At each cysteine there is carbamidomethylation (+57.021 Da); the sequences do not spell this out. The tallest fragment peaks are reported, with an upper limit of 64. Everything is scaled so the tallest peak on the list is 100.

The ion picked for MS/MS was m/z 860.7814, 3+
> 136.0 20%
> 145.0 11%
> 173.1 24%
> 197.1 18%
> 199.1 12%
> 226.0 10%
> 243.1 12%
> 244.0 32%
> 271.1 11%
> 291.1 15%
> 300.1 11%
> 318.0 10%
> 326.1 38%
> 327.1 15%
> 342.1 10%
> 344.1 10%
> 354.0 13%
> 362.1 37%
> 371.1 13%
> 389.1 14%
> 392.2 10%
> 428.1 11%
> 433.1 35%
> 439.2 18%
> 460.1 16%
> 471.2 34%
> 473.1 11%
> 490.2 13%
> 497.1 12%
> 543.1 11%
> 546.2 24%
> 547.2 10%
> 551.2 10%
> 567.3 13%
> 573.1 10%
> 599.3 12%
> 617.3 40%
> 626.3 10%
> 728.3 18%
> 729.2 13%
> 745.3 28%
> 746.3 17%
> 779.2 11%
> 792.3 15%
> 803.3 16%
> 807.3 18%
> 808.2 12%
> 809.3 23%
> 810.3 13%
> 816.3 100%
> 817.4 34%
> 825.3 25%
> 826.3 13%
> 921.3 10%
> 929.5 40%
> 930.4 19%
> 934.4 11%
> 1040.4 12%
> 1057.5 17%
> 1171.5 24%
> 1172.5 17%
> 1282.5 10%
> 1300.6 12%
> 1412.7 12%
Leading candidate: TAAYTTSFPVELQNQLAQALAAGSK
Estimated probability: 99%
PTMs: none; Monoisotopic mass: 2579.3231 Da; Intensity explained: 55%; Bond coverage: 13 of 24; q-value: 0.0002; Protein match: UDP-N-acetylmuramoyl-L-alanyl-D-glutamate--2,6-diaminopimelate ligase (murE, Q10X66); Protein positions: 164-188
Explained peaks: imm(Y) = 136.0; a2 = 145.0; b2 = 173.1; b3-H2O = 226.0; b3 = 244.0; y3 = 291.1; y4-H2O = 344.1; y4 = 362.1; b4-H2O = 389.1; y5 = 433.1; b5-H2O = 490.2; y6 = 546.2; y6 isotope = 547.2; y7-H2O = 599.3; y7 = 617.3; y8 = 745.3; y8 isotope = 746.3; y9 = 816.3; y9 isotope = 817.4; b8-H2O = 825.3; y10 = 929.5; y10 isotope = 930.4; y11-NH3 = 1040.4; y11 = 1057.5; y12 = 1171.5; y12 isotope = 1172.5; y14 = 1412.7

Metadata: The sample was taken from Trichodesmium erythraeum IMS101. The sample: strain: IMS101. The proteins had been digested by trypsin. Run on Orbitrap Fusion. Expect fragment mass errors of up to 0.5 m/z.